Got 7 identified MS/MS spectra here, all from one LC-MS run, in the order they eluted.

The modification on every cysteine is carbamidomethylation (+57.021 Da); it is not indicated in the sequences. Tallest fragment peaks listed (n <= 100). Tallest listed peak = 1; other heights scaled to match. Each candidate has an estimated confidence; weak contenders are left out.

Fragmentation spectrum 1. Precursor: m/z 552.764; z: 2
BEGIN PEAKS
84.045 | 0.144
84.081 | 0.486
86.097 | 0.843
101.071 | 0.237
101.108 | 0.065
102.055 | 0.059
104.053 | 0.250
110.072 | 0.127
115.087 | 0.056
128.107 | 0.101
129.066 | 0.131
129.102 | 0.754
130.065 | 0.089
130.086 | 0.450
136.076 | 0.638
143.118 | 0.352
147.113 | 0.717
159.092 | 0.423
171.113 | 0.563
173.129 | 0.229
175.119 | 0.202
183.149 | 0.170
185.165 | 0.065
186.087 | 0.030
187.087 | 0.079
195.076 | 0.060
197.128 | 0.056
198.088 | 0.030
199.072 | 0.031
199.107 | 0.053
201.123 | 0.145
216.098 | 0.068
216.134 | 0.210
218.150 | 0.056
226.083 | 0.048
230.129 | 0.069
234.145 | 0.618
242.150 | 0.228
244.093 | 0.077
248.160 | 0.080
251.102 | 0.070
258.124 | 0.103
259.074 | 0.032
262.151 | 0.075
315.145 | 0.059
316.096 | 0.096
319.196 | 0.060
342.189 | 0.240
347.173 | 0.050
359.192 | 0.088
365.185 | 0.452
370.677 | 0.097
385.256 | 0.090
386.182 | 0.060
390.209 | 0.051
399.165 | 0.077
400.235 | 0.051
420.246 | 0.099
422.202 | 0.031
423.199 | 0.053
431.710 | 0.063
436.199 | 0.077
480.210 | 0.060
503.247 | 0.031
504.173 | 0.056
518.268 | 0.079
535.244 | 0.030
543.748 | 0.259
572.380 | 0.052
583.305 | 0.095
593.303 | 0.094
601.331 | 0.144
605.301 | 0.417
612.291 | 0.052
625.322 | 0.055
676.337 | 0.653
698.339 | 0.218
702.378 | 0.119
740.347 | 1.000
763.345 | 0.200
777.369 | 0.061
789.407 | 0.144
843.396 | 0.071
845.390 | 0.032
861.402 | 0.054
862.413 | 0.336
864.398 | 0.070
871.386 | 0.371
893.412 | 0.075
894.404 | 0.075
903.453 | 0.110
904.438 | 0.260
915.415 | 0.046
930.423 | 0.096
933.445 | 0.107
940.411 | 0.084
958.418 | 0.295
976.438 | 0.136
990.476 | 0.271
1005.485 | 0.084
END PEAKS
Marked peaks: 147.113 (y1 +K); 234.145 (y2 +S); 365.185 (y3 +M); 480.210 (y4 +D); 763.345 (y6 +PW); 129.066 (b2 +GA); 186.087 (b3 +G); 342.189 (b4 +R); 625.322 (b6 +PW); 740.347 (b7 +D); 370.677 (b7^2+); 871.386 (b8 +M); 436.199 (b8^2+); 958.418 (b9 +S); 129.102 (y1-H2O); 130.086 (y1-NH3); 216.134 (y2-H2O); 347.173 (y3-H2O); 940.411 (b9-H2O); 101.071 (a2); 843.396 (a8); 930.423 (a9); 399.165 (internal PWD); 84.081 (imm. K-NH3); 101.108 (imm. K); 104.053 (imm. M); 159.092 (imm. W)
Possible peptides:
1. GAGRPWDMSK (99%)
Neutral mass: 1103.513 Da

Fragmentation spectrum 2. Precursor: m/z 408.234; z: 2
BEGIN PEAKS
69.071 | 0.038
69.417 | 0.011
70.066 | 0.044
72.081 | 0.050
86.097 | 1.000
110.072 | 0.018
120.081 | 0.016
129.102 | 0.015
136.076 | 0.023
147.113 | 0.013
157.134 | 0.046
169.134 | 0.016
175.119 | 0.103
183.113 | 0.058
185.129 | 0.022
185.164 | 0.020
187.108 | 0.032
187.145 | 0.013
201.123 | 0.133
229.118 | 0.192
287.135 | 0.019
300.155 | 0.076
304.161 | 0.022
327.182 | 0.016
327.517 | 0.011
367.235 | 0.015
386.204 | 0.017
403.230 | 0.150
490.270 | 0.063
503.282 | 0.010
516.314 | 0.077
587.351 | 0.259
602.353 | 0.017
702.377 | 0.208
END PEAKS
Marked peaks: 175.119 (y1 +R); 304.161 (y2 +E); 403.230 (y3 +V); 516.314 (y4 +I); 587.351 (y5 +A); 702.377 (y6 +D); 229.118 (b2 +ID); 300.155 (b3 +A); 287.135 (y2-NH3); 386.204 (y3-NH3); 201.123 (a2); 157.134 (internal AI-CO); 185.129 (internal AI); 72.081 (imm. V); 86.097 (imm. L/I)
Possible peptides:
1. IDAIVER (99%)
Protein: Malate dehydrogenase (mdh, A0ABX6EFK9)
Neutral mass: 814.453 Da

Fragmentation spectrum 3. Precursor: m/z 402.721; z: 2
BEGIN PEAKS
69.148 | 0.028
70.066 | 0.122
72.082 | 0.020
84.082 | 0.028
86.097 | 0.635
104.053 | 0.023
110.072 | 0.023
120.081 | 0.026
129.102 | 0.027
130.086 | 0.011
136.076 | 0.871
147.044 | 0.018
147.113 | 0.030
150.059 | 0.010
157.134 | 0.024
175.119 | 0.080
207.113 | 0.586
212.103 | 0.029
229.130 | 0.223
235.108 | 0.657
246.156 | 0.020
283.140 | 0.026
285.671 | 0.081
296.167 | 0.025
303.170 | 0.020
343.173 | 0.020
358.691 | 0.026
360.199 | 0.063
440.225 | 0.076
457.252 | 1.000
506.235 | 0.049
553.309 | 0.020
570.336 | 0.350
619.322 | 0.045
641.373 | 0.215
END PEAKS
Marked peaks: 175.119 (y1 +R); 246.156 (y2 +A); 360.199 (y3 +N); 457.252 (y4 +P); 229.130 (y4^2+); 570.336 (y5 +L); 285.671 (y5^2+); 641.373 (y6 +A); 235.108 (b2 +YA); 343.173 (y3-NH3); 440.225 (y4-NH3); 553.309 (y5-NH3); 207.113 (a2); 212.103 (internal PN); 283.140 (internal PNA); 70.066 (imm. P); 86.097 (imm. L/I); 136.076 (imm. Y)
Possible peptides:
1. YALPNAR (99%)
Protein: ATP-dependent Clp protease proteolytic subunit (clpP, A0ABX6EFE0)
Neutral mass: 803.427 Da

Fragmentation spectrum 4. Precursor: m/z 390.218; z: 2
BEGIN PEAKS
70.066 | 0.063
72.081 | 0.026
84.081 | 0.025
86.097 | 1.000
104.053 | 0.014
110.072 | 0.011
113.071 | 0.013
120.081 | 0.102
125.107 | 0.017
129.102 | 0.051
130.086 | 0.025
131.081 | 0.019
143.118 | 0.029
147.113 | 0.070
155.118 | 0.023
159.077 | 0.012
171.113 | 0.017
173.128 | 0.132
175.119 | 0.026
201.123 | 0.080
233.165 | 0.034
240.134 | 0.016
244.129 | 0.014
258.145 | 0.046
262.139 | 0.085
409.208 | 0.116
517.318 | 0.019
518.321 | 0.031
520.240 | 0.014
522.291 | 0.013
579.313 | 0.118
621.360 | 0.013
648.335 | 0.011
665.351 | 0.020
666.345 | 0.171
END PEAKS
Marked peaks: 147.113 (y1 +K); 262.139 (y2 +D); 409.208 (y3 +F); 522.291 (y4 +I); 579.313 (y5 +G); 666.345 (y6 +S); 201.123 (b2 +LS); 258.145 (b3 +G); 129.102 (y1-H2O); 130.086 (y1-NH3); 244.129 (y2-H2O); 648.335 (y6-H2O); 240.134 (b3-H2O); 173.128 (a2); 143.118 (internal GI-CO); 171.113 (internal GI); 84.081 (imm. K-NH3); 86.097 (imm. L/I); 120.081 (imm. F)
Possible peptides:
1. LSGIFDK (99%)
Protein: Signal recognition particle protein (ffh, A0ABX6EHS4)
Neutral mass: 778.421 Da

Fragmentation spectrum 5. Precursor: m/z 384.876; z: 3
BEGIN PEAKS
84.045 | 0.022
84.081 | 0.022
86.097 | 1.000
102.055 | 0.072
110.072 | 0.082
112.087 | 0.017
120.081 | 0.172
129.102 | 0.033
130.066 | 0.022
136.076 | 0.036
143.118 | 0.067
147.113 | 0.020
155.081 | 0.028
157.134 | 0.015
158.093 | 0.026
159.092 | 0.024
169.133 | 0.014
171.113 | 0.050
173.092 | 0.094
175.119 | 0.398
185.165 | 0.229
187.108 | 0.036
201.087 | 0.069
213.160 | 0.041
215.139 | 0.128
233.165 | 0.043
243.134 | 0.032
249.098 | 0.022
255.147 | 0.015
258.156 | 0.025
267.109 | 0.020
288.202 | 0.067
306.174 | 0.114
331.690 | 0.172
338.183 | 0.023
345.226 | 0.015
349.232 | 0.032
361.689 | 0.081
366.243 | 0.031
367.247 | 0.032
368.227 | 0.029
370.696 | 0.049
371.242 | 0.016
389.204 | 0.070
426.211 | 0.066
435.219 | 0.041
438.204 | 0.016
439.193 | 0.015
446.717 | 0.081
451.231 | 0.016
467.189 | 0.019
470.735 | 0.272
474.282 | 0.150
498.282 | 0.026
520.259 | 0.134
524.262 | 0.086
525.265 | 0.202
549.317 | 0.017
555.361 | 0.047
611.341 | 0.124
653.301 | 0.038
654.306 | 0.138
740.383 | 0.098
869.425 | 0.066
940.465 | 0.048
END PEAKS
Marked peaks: 175.119 (y1 +R); 288.202 (y2 +L); 474.282 (y3 +W); 611.341 (y4 +H); 306.174 (y4^2+); 740.383 (y5 +E); 370.696 (y5^2+); 869.425 (y6 +E); 435.219 (y6^2+); 940.465 (y7 +A); 470.735 (y7^2+); 213.160 (b2 +IV); 158.093 (y1-NH3); 361.689 (y5-H2O^2+); 426.211 (y6-H2O^2+); 185.165 (a2); 143.118 (internal VA-CO); 171.113 (internal VA); 173.092 (internal AE-CO); 201.087 (internal AE); 249.098 (internal EH-H2O); 267.109 (internal EH); 467.189 (internal AEEH); 84.045 (imm. E-H2O); 86.097 (imm. L/I); 102.055 (imm. E); 110.072 (imm. H); 112.087 (imm. R-NH3); 159.092 (imm. W)
Possible peptides:
1. IVAEEHWLR (99%)
Neutral mass: 1151.606 Da

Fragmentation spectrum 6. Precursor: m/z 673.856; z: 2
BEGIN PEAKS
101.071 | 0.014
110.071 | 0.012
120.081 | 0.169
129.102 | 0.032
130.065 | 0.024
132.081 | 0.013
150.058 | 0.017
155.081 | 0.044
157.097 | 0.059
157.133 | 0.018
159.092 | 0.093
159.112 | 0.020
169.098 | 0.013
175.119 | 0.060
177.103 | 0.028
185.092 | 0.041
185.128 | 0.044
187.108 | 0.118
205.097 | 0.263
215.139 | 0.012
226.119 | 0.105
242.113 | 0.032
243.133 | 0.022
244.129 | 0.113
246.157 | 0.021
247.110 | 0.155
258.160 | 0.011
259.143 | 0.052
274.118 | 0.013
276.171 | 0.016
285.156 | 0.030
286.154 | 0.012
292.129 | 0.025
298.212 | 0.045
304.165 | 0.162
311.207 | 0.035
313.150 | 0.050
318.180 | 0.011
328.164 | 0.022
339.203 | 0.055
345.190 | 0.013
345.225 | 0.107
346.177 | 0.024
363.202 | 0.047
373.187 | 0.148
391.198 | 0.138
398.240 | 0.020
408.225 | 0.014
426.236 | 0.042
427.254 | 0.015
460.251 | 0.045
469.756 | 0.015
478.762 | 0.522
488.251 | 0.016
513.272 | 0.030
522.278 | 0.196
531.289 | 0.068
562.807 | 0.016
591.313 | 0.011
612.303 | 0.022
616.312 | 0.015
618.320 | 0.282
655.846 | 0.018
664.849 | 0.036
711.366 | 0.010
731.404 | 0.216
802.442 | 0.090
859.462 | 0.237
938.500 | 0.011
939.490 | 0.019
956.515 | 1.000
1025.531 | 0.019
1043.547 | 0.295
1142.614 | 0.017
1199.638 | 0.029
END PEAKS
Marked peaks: 175.119 (y1 +R); 246.157 (y2 +A); 345.225 (y3 +V); 460.251 (y4 +D); 531.289 (y5 +A); 618.320 (y6 +S); 731.404 (y7 +L); 802.442 (y8 +A); 859.462 (y9 +G); 956.515 (y10 +P); 478.762 (y10^2+); 1043.547 (y11 +S); 522.278 (y11^2+); 1142.614 (y12 +V); 1199.638 (y13 +G); 205.097 (b2 +FG); 304.165 (b3 +V); 391.198 (b4 +S); 488.251 (b5 +P); 616.312 (b7 +GA); 938.500 (y10-H2O); 939.490 (y10-NH3); 469.756 (y10-H2O^2+); 1025.531 (y11-H2O); 562.807 (y12-H2O^2+); 591.313 (y13-H2O^2+); 286.154 (b3-H2O); 373.187 (b4-H2O); 177.103 (a2); 276.171 (a3); 363.202 (a4); 664.849 (p-H2O^2+); 129.102 (internal GV-CO); 155.081 (internal PG); 157.097 (internal GV); 157.133 (internal AL-CO); 159.112 (internal VS-CO); 169.098 (internal VS-H2O); 185.092 (internal SP); 185.128 (internal AL); 187.108 (internal VS); 226.119 (internal PGA); 242.113 (internal SPG); 244.129 (internal GVS); 313.150 (internal SPGA); 339.203 (internal PGAL); 426.236 (internal PGALS); 120.081 (imm. F)
Possible peptides:
1. FGVSPGALSADVAR (99%)
Protein: Dihydrolipoyl dehydrogenase (lpdA, A0ABX6ELI7)
Neutral mass: 1345.697 Da

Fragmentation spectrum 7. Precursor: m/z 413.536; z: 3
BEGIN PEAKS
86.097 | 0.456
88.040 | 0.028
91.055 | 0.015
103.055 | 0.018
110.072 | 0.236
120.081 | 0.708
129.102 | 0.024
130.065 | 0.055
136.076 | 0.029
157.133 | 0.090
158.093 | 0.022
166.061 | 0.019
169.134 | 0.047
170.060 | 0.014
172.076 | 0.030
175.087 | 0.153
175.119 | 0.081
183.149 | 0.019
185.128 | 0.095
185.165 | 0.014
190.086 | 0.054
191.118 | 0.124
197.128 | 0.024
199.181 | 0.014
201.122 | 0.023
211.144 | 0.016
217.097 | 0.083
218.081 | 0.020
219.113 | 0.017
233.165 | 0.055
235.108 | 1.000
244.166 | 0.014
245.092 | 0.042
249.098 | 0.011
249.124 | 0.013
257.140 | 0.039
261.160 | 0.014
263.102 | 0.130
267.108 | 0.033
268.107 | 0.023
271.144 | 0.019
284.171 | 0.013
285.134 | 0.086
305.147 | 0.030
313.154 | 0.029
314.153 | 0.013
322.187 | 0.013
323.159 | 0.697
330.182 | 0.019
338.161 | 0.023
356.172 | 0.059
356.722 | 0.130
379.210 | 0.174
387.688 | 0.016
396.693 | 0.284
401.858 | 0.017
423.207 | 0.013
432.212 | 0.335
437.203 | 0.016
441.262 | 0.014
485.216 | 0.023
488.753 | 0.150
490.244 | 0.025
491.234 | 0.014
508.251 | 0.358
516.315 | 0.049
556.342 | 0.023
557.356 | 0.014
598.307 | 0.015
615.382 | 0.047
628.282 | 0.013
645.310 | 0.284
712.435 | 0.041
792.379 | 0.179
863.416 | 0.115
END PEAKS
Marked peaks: 175.119 (y1 +R); 322.187 (y2 +F); 379.210 (y3 +G); 508.251 (y4 +E); 645.310 (y5 +H); 323.159 (y5^2+); 792.379 (y6 +F); 396.693 (y6^2+); 863.416 (y7 +A); 432.212 (y7^2+); 488.753 (y8^2+ +I); 263.102 (b2 +DF); 158.093 (y1-NH3); 490.244 (y4-H2O); 628.282 (y5-NH3); 314.153 (y5-H2O^2+); 387.688 (y6-H2O^2+); 423.207 (y7-H2O^2+); 245.092 (b2-H2O); 88.040 (a1); 235.108 (a2); 157.133 (internal IA-CO); 185.128 (internal IA); 191.118 (internal AF-CO); 219.113 (internal AF); 233.165 (internal FI-CO); 249.098 (internal HE-H2O); 257.140 (internal FH-CO); 261.160 (internal FI); 267.108 (internal HE); 285.134 (internal FH); 356.172 (internal AFH); 485.216 (internal AFHE); 86.097 (imm. L/I); 110.072 (imm. H); 120.081 (imm. F)
Possible peptides:
1. DFIAFHEGFR (99%)
Protein: Class I SAM-dependent methyltransferase (EHO51_17880, A0A3G8MAP6)
Neutral mass: 1237.586 Da

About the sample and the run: The analysed material came from Methylocystis hydrogenophila. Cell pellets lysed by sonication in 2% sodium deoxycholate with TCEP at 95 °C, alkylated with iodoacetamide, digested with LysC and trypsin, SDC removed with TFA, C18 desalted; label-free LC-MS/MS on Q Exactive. Recorded for this sample: strain: SC2; material: cells. The proteins were cleaved with trypsin. The peptides were measured on Q Exactive.